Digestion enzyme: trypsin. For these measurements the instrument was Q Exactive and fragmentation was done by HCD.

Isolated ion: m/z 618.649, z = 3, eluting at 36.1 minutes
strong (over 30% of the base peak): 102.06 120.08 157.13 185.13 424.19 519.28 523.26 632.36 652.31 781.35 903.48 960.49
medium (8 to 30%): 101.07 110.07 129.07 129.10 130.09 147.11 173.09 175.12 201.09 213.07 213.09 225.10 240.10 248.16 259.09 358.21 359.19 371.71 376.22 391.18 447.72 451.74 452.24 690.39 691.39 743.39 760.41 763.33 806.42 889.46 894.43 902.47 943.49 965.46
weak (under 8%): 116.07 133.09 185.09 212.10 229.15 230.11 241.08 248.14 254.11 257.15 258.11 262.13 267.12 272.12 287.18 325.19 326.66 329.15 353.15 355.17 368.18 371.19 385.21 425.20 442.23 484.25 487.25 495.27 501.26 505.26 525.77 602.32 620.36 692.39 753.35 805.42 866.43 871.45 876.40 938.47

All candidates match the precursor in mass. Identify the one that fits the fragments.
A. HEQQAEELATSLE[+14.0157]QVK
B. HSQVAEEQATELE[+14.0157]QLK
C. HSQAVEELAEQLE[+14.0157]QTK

C
Matched b and y fragment ions: 1 for A, 9 for B and 20 for C.

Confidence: high, 90%
Peak assignments:
mz,ion
781.35,b(7)
102.06,Imm-E
523.26,b(5)
185.13,internal LA
652.31,b(6)
519.28,y(4)
424.19,b(4)
632.36,y(5)
157.13,internal LA-CO
960.49,y(8)
240.10,internal EQ-H2O
201.09,internal AE
894.43,b(8)
376.22,y(3)
248.16,y(2)
889.46,y(7)
760.41,y(6)
259.09,internal EE
147.11,y(1)
110.07,Imm-H
391.18,b(7)²⁺
358.21,y(3)-H2O
359.19,y(3)-NH3
447.72,b(8)²⁺
173.09,internal AE-CO
130.09,y(1)-NH3
743.39,y(6)-NH3
129.10,y(1)-H2O
806.42,y(14)-H2O²⁺
101.07,Imm-Q
965.46,b(9)
371.71,y(6)-H2O²⁺
763.33,b(7)-H2O
225.10,b(2)
353.15,b(3)
442.23,internal LAEQ
241.08,internal EE-H2O
326.66,b(6)²⁺
258.11,internal EQ
116.07,y(2)-NH3²⁺
753.35,a(7)
501.26,y(4)-H2O
329.15,internal AEQ
495.27,a(5)
505.26,b(5)-H2O
230.11,internal QT
385.21,internal QLE[+14.0157]
257.15,internal LE[+14.0157]
262.13,b(5)²⁺
254.11,internal E[+14.0157]Q-H2O
871.45,y(7)-H2O
212.10,internal QT-H2O
229.15,internal LE[+14.0157]-CO
272.12,internal E[+14.0157]Q
371.19,internal EQL